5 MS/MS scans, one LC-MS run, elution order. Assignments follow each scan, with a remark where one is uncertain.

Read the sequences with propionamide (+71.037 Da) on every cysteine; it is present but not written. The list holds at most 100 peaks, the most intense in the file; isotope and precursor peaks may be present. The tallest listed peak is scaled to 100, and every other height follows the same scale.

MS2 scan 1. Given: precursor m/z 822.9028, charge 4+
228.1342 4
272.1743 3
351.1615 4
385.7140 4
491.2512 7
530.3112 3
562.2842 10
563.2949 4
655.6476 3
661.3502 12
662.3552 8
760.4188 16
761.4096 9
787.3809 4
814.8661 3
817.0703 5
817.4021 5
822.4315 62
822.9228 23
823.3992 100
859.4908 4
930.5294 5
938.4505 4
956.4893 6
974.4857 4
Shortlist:
1. EVELNELEPEKQPM(ox)N(deam)AASGAAMAVVVAGGTEK at M+2 (confidence 30%)
2. EVELNELEPEKQPMNAASGAAM(ox)AVVVAGGTEK at M+3 (confidence 10%)
3. EVELNELEPEKQPM(ox)NAASGAAMAVVVAGGTEK at M+3 (confidence 5%)
4. EVELNELEPEKQ(deam)PM(ox)NAASGAAMAVVVAGGTEK at M+2 (confidence 5%)
Precursor neutral mass: 3287.582 Da (M+2 peak)
Annotated peaks for the first candidate: y5 (491.2512); y6 (562.2842); y7 (661.3502); y8 (760.4188); y9 (859.4908); y10 (930.5294); b8-H2O (938.4505); int LN (228.1342); y7 M+1 (662.3552)

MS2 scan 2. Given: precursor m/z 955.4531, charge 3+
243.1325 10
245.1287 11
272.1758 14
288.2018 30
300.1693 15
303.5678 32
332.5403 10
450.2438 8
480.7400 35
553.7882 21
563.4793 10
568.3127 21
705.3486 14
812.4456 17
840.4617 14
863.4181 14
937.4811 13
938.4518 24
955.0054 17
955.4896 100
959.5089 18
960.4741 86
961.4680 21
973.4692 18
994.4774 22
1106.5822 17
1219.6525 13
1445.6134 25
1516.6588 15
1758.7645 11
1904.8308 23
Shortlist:
1. GTRPGVPFFFLEASD(-h2o)GDEPGTTNSDLR (confidence 15%)
2. GTRPGVPFFFLEASDGD(-h2o)EPGTTNSDLR (confidence 15%)
3. GTRPGVPFFFLEAS(-h2o)DGDEPGTTNSDLR (confidence 5%)
4. GTRPGVPFFFLEASDGDE(-h2o)PGTTNSDLR (confidence 5%)
The doubt is over which residue is modified.
Precursor neutral mass: 2863.337 Da
Annotated peaks for the first candidate: y2 (288.2018); y6 (705.3486); y8 (863.4181); y9 (960.4741); y9^2 (480.7400); y14 (1445.6134); y15 (1516.6588); y17 (1758.7645); b6 (568.3127); b8 (812.4456); b9 (959.5089); b10 (1106.5822); b10^2 (553.7882); b11 (1219.6525); int LE (243.1325); int PF (245.1287)

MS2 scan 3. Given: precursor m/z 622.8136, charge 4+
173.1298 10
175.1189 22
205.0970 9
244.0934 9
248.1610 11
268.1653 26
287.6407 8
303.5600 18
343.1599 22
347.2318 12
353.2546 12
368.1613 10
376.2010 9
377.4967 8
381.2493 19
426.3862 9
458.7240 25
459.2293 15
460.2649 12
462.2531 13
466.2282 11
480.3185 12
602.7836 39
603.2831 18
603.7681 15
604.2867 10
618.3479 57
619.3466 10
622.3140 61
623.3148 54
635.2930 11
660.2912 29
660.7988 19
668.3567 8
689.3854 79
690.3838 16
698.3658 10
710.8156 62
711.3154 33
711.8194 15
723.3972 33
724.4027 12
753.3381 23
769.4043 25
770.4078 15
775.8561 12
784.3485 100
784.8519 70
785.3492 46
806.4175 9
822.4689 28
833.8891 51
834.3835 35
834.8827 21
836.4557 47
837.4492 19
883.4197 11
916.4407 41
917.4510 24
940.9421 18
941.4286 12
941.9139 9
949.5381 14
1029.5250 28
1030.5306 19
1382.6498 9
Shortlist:
1. GPLLVQDVVFTDE(me)MAHFDRER (confidence 60%)
2. GPLLVQDVVFTDEMAHFDRE(me)R (confidence 15%)
3. GPLLVQDVVFTDEMAHFD(me)RER (confidence 5%)
The doubt is over which residue is modified.
Protein match: Catalase (CAT, P00432)
Taxon: Bos taurus
Precursor neutral mass: 2487.225 Da
Annotated peaks for the first candidate: y1 (175.1189); y3 (460.2649); y9^2 (602.7836); y10^2 (660.2912); y11^2 (710.8156); y12^2 (784.3485); y13^2 (833.8891); y14^2 (883.4197); y15^2 (940.9421); b3 (268.1653); b4 (381.2493); b5 (480.3185); b7 (723.3972); b8 (822.4689); a4 (353.2546); int QD (244.0934); int VQD (343.1599); y9^2 M+1 (603.2831); y10^2 M+1 (660.7988); y11^2 M+1 (711.3154); y11^2 M+2 (711.8194); b7 M+1 (724.4027); y12^2 M+1 (784.8519); y12^2 M+2 (785.3492); y13^2 M+1 (834.3835); y13^2 M+2 (834.8827)

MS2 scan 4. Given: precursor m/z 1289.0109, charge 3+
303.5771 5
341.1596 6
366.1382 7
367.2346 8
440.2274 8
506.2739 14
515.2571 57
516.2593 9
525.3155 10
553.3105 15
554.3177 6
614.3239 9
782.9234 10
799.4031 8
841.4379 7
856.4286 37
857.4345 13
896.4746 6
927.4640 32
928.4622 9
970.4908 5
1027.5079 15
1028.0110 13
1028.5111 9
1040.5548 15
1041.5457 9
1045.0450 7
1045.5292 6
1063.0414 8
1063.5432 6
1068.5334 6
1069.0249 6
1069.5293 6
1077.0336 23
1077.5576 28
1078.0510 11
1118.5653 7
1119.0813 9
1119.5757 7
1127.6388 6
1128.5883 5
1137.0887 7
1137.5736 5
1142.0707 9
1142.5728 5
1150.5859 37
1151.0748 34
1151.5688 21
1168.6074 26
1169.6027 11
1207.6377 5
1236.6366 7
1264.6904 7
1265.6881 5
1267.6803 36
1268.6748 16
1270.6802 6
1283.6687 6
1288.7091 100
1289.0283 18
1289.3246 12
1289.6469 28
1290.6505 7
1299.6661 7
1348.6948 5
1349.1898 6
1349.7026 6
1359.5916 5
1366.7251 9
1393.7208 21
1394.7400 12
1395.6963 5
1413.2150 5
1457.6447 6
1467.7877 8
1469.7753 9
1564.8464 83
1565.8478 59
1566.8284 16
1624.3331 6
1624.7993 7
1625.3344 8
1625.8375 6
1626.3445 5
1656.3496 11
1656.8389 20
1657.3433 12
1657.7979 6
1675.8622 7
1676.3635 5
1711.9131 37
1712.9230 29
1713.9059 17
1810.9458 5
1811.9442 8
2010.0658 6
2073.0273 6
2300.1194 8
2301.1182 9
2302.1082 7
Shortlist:
1. WPGVLPAGHVIHEPTSLM(ox)DVFPTVVQLAGGQVPQDR at M+1 (confidence 90%)
Intensity explained: 60%
Protein match: Sulfatase N-terminal domain-containing protein (LOC516494, A0ABI0NMJ8)
Taxon: Bos taurus
Precursor neutral mass: 3864.011 Da (M+1 peak)
Annotated peaks: y4 (515.2571); y5 (614.3239); y7 (799.4031); y8 (856.4286); y9 (927.4640); y10 (1040.5548); y11 (1168.6074); y12 (1267.6803); y13 (1366.7251); y14 (1467.7877); y15 (1564.8464); y15^2 (782.9234); y16 (1711.9131); y17 (1810.9458); y19 (2073.0273); y21^2 (1137.0887); y31^2 (1656.3496); b3 (341.1596); b4 (440.2274); b5 (553.3105); b11 (1127.6388); b12 (1264.6904); b13 (1393.7208); b17^2 (896.4746); b19^2 (1027.5079); b20^2 (1077.0336); b21 (2300.1194); b21^2 (1150.5859); b25^2 (1348.6948); y21-NH3^2 (1128.5883); y31-CH4SO^2 (1624.3331); a5 (525.3155); int PGVL (367.2346); y4 M+1 (516.2593); b5 M+1 (554.3177); y8 M+1 (857.4345); y9 M+1 (928.4622); b19^2 M+1 (1028.0110); b19^2 M+2 (1028.5111); y11 M+1 (1169.6027); b12 M+1 (1265.6881); y12 M+1 (1268.6748); b25^2 M+1 (1349.1898); b25^2 M+2 (1349.7026); y15 M+1 (1565.8478); y31^2 M+1 (1656.8389); y31^2 M+2 (1657.3433); y16 M+1 (1712.9230); y17 M+1 (1811.9442); b21 M+1 (2301.1182); b21 M+2 (2302.1082)

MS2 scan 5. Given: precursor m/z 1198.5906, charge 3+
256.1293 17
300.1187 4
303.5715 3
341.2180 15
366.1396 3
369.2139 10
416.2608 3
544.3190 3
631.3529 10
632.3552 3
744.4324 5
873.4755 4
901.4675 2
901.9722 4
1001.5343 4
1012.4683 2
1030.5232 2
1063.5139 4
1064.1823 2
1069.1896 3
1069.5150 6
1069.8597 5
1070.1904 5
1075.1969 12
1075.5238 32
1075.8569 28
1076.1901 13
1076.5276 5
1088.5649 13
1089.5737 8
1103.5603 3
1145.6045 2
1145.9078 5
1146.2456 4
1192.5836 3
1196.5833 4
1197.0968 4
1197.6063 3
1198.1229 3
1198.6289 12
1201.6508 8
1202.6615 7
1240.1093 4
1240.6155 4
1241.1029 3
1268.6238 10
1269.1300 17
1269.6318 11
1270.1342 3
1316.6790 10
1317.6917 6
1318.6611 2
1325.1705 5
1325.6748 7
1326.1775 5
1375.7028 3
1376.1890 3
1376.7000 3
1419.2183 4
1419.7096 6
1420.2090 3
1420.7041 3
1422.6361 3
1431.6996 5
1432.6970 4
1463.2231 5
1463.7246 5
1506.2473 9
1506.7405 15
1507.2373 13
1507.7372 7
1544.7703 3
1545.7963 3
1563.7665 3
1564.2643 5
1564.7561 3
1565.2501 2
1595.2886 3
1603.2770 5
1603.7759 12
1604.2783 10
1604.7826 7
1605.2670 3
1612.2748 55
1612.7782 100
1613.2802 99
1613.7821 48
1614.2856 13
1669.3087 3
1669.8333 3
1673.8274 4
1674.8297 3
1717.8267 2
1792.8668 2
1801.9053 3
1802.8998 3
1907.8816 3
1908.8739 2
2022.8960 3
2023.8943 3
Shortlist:
1. GTPIPDSSSTLGSGEFTGVKELDDISQEISQLQR at M+2 (confidence 99%)
Intensity explained: 74%
Protein match: Epidermal growth factor receptor substrate 15-like 1 (EPS15L1, A0A3Q1MMI6)
Taxon: Bos taurus
Precursor neutral mass: 3592.750 Da (M+2 peak)
Annotated peaks: y3 (416.2608); y4 (544.3190); y5 (631.3529); y6 (744.4324); y7 (873.4755); y8 (1001.5343); y9 (1088.5649); y10 (1201.6508); y11 (1316.6790); y12 (1431.6996); y13 (1544.7703); y14 (1673.8274); y15 (1801.9053); y15^2 (901.4675); y19^2 (1103.5603); y21^2 (1196.5833); y22^2 (1240.1093); y23^2 (1268.6238); y24^2 (1325.1705); y25^2 (1375.7028); y26^2 (1419.2183); y28^2 (1506.2473); y29^2 (1563.7665); y30^2 (1612.2748); b3 (256.1293); b4 (369.2139); y30-H2O^2 (1603.2770); y30-NH3^2 (1603.7759); a4 (341.2180); int PDS (300.1187); y5 M+1 (632.3552); y15^2 M+1 (901.9722); y9 M+1 (1089.5737); y10 M+1 (1202.6615); y22^2 M+1 (1240.6155); y23^2 M+1 (1269.1300); y23^2 M+2 (1269.6318); y23^2 M+3 (1270.1342); y11 M+1 (1317.6917); y24^2 M+1 (1325.6748); y24^2 M+2 (1326.1775); y26^2 M+1 (1419.7096); y26^2 M+2 (1420.2090); y26^2 M+3 (1420.7041); y12 M+1 (1432.6970); y28^2 M+1 (1506.7405); y28^2 M+2 (1507.2373); y28^2 M+3 (1507.7372); y29^2 M+1 (1564.2643); y29^2 M+2 (1564.7561); y29^2 M+3 (1565.2501); y30-NH3^2 M+1 (1604.2783); y30-NH3^2 M+2 (1604.7826); y30^2 M+1 (1612.7782); y30^2 M+2 (1613.2802); y30^2 M+3 (1613.7821); y14 M+1 (1674.8297); y15 M+1 (1802.8998)

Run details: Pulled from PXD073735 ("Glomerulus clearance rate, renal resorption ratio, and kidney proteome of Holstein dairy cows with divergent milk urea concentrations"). Sample: Bos taurus. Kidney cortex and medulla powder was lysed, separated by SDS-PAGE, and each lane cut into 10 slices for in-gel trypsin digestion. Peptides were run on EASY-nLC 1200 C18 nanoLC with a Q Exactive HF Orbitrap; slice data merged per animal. Experimental condition: strain: German Holstein; material: kidney cortex and medulla; medium: total mixed ration, 15% crude protein. Protease: trypsin. The mass spectrometer was Q Exactive HF.